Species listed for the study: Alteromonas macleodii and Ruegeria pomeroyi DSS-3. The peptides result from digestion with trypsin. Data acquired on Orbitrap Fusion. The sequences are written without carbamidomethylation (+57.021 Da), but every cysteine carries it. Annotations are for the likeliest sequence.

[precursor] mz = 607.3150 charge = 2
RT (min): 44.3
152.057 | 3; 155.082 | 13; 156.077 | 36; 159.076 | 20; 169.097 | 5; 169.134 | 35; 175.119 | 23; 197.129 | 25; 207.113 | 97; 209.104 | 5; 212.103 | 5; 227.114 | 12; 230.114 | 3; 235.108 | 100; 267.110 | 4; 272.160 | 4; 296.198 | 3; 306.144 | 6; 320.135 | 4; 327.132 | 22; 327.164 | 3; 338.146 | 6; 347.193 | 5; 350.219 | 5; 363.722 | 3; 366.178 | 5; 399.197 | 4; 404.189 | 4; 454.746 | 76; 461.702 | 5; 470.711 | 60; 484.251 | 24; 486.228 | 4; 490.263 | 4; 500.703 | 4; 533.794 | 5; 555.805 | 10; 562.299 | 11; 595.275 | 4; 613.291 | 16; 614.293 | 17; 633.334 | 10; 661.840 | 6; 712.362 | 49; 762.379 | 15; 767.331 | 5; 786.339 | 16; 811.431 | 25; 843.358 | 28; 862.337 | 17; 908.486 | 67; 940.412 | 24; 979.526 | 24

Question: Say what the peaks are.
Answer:
ion	m/z
internal AP	169.097
internal PV-CO	169.134
internal PV	197.129
a(2)	207.113
internal HA	209.104
b(2)	235.108
internal EH	267.110
internal PVV	296.198
b(3)	306.144
internal EHA-H2O	320.135
internal EHA	338.146
y(3)	347.193
internal VEH	366.178
y(8)++	454.746
y(4)	484.251
y(9)++	490.263
internal PVVEH	562.299
y(5)-H2O	595.275
y(5)	613.291
internal PVVEHA	633.334
y(6)	712.362
y(7)	811.431
y(8)	908.486
y(9)	979.526

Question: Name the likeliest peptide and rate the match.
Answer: AYAPVVEHAEK
Match confidence: firm
Probable co-eluting peptide: SALPGGDGASATAH (2+, m/z 606.29): y(1) 156.077, b(2) 159.076, y(2) 227.114, b(3) 272.160, y(4) 399.197, y(5) 486.228, y(7) 614.293, y(9) 786.339, y(10) 843.358, y(11) 940.412